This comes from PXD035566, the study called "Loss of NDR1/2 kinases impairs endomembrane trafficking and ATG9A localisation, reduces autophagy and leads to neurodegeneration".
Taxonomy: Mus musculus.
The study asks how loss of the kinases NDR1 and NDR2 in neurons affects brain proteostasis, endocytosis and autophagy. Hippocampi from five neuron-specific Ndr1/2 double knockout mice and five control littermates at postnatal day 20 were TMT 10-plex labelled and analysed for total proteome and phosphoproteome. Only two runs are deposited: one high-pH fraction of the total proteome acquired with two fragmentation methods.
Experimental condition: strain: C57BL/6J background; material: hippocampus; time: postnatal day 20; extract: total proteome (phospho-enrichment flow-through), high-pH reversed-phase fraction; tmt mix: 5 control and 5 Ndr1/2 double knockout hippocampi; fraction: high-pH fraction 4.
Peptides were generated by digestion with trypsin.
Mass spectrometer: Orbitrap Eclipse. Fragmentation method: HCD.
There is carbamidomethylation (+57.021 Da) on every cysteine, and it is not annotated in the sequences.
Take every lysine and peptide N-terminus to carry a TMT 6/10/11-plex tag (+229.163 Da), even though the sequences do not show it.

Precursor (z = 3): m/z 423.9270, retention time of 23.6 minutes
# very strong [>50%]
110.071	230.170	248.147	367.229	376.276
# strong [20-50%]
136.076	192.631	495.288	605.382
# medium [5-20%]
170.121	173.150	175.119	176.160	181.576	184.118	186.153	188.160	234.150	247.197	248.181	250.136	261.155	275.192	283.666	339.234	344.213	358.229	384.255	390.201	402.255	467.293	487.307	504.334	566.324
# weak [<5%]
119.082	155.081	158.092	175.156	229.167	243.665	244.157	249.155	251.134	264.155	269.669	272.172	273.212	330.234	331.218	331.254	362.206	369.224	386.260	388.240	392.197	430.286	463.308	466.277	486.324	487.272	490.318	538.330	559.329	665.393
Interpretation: HQAVTQK (confident)
PTMs: only the fixed ones | Formula: C50[13C]8H98N14[15N]2O15 | Explained intensity: 64% | Backbone bonds with an ion: 6 of 6 | Taxon: Mus musculus
Peaks accounted for:
110.071  Imm-H
184.118  b1²⁺
230.170  whole tag
244.157  y2-NH3²⁺
248.147  b2²⁺
283.666  b3²⁺
339.234  a1
344.213  y4-NH3²⁺
367.229  b1
376.276  y1
467.293  a2
486.324  y2-H2O
487.307  y2-NH3
495.288  b2
504.334  y2
538.330  a3
566.324  b3
605.382  y3
665.393  b4